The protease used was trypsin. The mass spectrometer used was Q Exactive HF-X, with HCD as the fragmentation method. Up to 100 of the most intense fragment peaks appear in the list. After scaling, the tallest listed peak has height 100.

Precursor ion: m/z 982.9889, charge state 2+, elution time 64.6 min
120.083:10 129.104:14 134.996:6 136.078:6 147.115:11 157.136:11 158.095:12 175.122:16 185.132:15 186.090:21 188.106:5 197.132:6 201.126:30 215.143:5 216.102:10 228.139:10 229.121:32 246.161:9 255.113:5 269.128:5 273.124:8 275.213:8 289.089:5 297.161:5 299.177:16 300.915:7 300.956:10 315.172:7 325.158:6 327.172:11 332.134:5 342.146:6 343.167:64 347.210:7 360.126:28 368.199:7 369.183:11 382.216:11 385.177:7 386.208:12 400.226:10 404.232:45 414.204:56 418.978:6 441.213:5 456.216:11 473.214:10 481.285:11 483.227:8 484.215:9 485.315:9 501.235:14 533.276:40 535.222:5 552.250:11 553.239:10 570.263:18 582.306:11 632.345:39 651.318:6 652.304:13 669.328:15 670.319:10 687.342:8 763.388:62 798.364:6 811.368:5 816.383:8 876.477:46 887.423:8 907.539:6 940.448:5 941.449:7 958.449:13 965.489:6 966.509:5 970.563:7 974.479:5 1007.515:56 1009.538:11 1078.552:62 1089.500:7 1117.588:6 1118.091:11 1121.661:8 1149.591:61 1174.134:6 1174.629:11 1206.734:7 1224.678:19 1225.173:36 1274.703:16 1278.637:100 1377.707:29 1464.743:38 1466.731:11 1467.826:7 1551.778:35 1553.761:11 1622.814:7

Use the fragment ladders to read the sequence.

The neutral mass is 1963.963 Da for the 2+ precursor at m/z 982.9889.

Start at 19.018 (water plus a proton) and follow the y series from the C-terminus:
y1 175.122: +156.104 = R
y2 246.161: +71.039 = A
y3 347.210: +101.049 = T
y4 404.232: +57.022 = G
y5 533.276: +129.044 = E
y6 632.345: +99.069 = V
y7 763.388: +131.043 = M
y8 876.477: +113.089 = L/I
y9 1007.515: +131.038 = M
y10 1078.552: +71.037 = A
y11 1149.591: +71.039 = A
y12 1278.637: +129.046 = E
y13 1377.707: +99.070 = V
y14 1464.743: +87.036 = S
y15 1551.778: +87.035 = S
y16 1622.814: +71.036 = A
From the last y ion up to MH+: 342.16 = a gap (residues unknown)

The b ions, taken from the N-terminus, build up from a proton (1.007):
b2 229.121: +228.114 = a gap consistent with D + L/I, or E + V
b3 343.167: +114.046 = N
b4 414.204: +71.037 = A
b5 501.235: +87.031 = S
b7 687.342: +186.107 = a gap consistent with S + V
b8 816.383: +129.041 = E
b9 887.423: +71.040 = A
b11 1089.500: +202.077 = a gap consistent with A + M, or D + S, or T + T

That gives <228.114>NASSVEAAMLMVEGTAR; these steps do not settle the rest. Read L as L or I.

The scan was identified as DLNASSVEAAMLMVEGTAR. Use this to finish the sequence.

228.114: DL, 228.111 by calculation
Calculated mass 1963.934 Da; observed 1963.963 Da.

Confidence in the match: 99%
Ion assignments: [(1278.64, "y12"), (343.17, "b3"), (1078.55, "y10"), (763.39, "y7"), (1149.59, "y11"), (1007.52, "y9"), (414.20, "b4"), (876.48, "y8"), (404.23, "y4"), (533.28, "y5"), (632.35, "y6"), (1464.74, "y14"), (1551.78, "y15"), (229.12, "b2"), (201.13, "a2"), (1377.71, "y13"), (186.09, "internal-NA"), (570.26, "b6-H2O"), (299.18, "internal-LNA"), (175.12, "y1"), (669.33, "b7-H2O"), (501.24, "b5"), (386.21, "a4"), (158.10, "y1-NH3"), (228.14, "internal-LN"), (670.32, "b7-NH3"), (484.22, "b5-NH3"), (246.16, "y2"), (816.38, "b8"), (687.34, "b7"), (273.12, "internal-NAS"), (887.42, "b9"), (483.23, "b5-H2O"), (1622.81, "y16"), (315.17, "a3"), (347.21, "y3"), (1089.50, "b11"), (325.16, "b3-H2O"), (940.45, "b10-H2O"), (974.48, "precursor-NH3(2+)"), (255.11, "internal-NAS-H2O")]